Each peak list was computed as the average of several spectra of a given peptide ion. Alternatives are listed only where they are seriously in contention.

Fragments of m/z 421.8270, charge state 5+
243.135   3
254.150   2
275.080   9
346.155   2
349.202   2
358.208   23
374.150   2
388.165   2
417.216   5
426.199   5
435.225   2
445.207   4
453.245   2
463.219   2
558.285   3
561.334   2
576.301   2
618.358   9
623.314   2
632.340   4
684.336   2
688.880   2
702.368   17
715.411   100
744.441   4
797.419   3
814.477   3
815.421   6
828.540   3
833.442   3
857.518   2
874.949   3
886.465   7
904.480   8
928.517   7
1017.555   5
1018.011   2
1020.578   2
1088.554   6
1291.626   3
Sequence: ELGYLGSLAIC(cam)NVPGSSLVR
Chance of being right: 99%
Mods: carbamidomethylation on C11; Formula: C92H153N25O29S; Theoretical neutral mass: 2104.0987 Da; Matched intensity: 84%; Bond coverage: 11 of 19; Source protein: Glutamine--fructose-6-phosphate aminotransferase [isomerizing] (glmS, P17169); Position in protein: 365-384; Order not shown by the fragments: E1-L2, G3-Y4, G6-L8, S16-R20
Assigned peaks:
m/z 561.334: y5
m/z 618.358: y6 +G
m/z 715.411: y7 +P
m/z 358.208: y7²⁺
m/z 814.477: y8 +V
m/z 928.517: y9 +N
m/z 1088.554: y10 +C(cam)
m/z 243.135: b2 +EL
m/z 463.219: b4 +GY
m/z 576.301: b5 +L
m/z 833.442: b8 +GSL
m/z 904.480: b9 +A
m/z 1017.555: b10 +I
m/z 1291.626: b12 +C(cam)N
m/z 349.202: y7-H2O²⁺
m/z 445.207: b4-H2O
m/z 558.285: b5-H2O
m/z 815.421: b8-H2O
m/z 886.465: b9-H2O
m/z 435.225: a4
m/z 702.368: precursor³⁺
m/z 254.150: int. VPG
m/z 275.080: int. C(cam)N
m/z 374.150: int. C(cam)NV
m/z 388.165: int. IC(cam)N

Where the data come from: The analysed material came from Escherichia coli. Tandem mass spectra were obtained by HCD.